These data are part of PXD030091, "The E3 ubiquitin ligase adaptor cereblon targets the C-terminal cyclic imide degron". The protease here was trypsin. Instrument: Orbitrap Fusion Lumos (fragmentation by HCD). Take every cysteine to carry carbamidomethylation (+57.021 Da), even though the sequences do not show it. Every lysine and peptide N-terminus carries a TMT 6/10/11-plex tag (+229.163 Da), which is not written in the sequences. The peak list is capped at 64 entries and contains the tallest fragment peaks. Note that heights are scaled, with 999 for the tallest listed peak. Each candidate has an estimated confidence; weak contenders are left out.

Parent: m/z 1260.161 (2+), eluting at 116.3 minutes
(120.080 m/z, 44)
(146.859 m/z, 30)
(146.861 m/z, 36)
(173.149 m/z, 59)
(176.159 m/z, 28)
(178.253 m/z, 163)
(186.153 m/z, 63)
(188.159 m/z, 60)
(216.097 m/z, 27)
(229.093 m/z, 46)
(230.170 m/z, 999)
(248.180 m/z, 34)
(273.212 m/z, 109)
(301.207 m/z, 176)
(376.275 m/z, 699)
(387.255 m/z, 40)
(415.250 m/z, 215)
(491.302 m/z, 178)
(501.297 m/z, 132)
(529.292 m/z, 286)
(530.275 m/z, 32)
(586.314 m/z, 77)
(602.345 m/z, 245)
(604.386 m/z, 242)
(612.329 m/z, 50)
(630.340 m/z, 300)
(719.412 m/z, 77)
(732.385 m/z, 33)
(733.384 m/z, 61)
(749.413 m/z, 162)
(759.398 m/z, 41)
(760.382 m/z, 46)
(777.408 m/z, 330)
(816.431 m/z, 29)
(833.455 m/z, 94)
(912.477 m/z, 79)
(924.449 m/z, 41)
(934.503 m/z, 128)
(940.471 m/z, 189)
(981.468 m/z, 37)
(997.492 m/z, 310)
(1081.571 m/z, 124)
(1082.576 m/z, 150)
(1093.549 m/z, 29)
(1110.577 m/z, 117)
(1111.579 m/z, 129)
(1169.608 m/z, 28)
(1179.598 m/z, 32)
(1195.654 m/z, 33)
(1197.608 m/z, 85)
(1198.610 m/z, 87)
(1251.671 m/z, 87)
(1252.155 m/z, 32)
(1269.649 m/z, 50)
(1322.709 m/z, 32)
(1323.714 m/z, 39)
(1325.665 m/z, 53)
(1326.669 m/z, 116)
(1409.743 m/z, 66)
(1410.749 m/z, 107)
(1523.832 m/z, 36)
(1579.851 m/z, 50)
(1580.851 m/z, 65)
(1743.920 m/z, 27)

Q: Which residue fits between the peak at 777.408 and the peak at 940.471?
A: With a residue mass of 163.063, tyrosine (Y) matches the gap of 163.063.

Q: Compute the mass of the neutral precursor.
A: 2518.307 Da, i.e. (m/z − 1.00728) × 2.

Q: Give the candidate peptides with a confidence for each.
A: ANNTFYGLSAGIFTNDIDK (prob. 0.99)

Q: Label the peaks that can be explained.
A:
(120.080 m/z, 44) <Imm-F>
(146.859 m/z, 30) <?>
(146.861 m/z, 36) <?>
(173.149 m/z, 59) <?>
(176.159 m/z, 28) <?>
(178.253 m/z, 163) <?>
(186.153 m/z, 63) <?>
(188.159 m/z, 60) <?>
(216.097 m/z, 27) <int NT>
(229.093 m/z, 46) <int NN>
(230.170 m/z, 999) <whole tag>
(248.180 m/z, 34) <?>
(273.212 m/z, 109) <a1>
(301.207 m/z, 176) <b1>
(376.275 m/z, 699) <y1>
(387.255 m/z, 40) <a2>
(415.250 m/z, 215) <b2>
(491.302 m/z, 178) <y2>
(501.297 m/z, 132) <a3>
(529.292 m/z, 286) <b3>
(530.275 m/z, 32) <?>
(586.314 m/z, 77) <?>
(602.345 m/z, 245) <a4>
(604.386 m/z, 242) <y3>
(612.329 m/z, 50) <b4-H2O>
(630.340 m/z, 300) <b4>
(719.412 m/z, 77) <y4>
(732.385 m/z, 33) <?>
(733.384 m/z, 61) <?>
(749.413 m/z, 162) <a5>
(759.398 m/z, 41) <b5-H2O>
(760.382 m/z, 46) <b5-NH3>
(777.408 m/z, 330) <b5>
(816.431 m/z, 29) <y5-NH3>
(833.455 m/z, 94) <y5>
(912.477 m/z, 79) <a6>
(924.449 m/z, 41) <?>
(934.503 m/z, 128) <y6>
(940.471 m/z, 189) <b6>
(981.468 m/z, 37) <?>
(997.492 m/z, 310) <b7>
(1081.571 m/z, 124) <y7>
(1082.576 m/z, 150) <a8>
(1093.549 m/z, 29) <b8-NH3>
(1110.577 m/z, 117) <b8>
(1111.579 m/z, 129) <b8 iso1>
(1169.608 m/z, 28) <a9>
(1179.598 m/z, 32) <b9-H2O>
(1195.654 m/z, 33) <?>
(1197.608 m/z, 85) <b9>
(1198.610 m/z, 87) <b9 iso1>
(1251.671 m/z, 87) <y9>
(1252.155 m/z, 32) <?>
(1269.649 m/z, 50) <?>
(1322.709 m/z, 32) <y10>
(1323.714 m/z, 39) <y10 iso1>
(1325.665 m/z, 53) <b11>
(1326.669 m/z, 116) <?>
(1409.743 m/z, 66) <y11>
(1410.749 m/z, 107) <y11 iso1>
(1523.832 m/z, 36) <?>
(1579.851 m/z, 50) <y13>
(1580.851 m/z, 65) <y13 iso1>
(1743.920 m/z, 27) <?>

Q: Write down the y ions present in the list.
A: y1, y2, y3, y4, y5, y6, y7, y9, y10, y11 and y13.

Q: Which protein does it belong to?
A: Aldehyde dehydrogenase 1A1 (ALDH1A1, P48644, Bos taurus), residues 421 to 439.

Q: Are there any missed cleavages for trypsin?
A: It has none.